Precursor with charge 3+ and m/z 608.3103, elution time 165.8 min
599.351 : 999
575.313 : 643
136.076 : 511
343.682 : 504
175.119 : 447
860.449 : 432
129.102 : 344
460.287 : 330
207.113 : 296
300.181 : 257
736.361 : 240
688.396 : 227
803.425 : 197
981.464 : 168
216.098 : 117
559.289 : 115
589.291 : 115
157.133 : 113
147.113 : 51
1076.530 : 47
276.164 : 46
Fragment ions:
| m/z | ion |
|---|---|
| 175.119 | y1 |
| 276.164 | y2 |
| 460.287 | y4 |
| 575.313 | y5 |
| 688.396 | y6 |
| 803.425 | y7 |
| 860.449 | y8 |
| 1076.530 | y10 |
| 559.289 | b5-H2O |
Match: QFTTVVADTGDLDAITR
Match confidence: 99%
Modified residues: none
Elemental formula: C78H127N21O29
Explained intensity: 40%
Protein match: Transaldolase (tal, Q88KX1)
Measured neutral mass: 1821.909 Da

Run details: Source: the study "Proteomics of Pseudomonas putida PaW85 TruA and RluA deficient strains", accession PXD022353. Derived from Pseudomonas putida KT2440. Experimental condition: strain: PaW85 (KT2440 isogenic); material: whole cells; genotype: truA deletion; medium: M9 glucose + casamino acids; time: mid-log phase. The sample was digested using trypsin. Acquired on LTQ Orbitrap XL.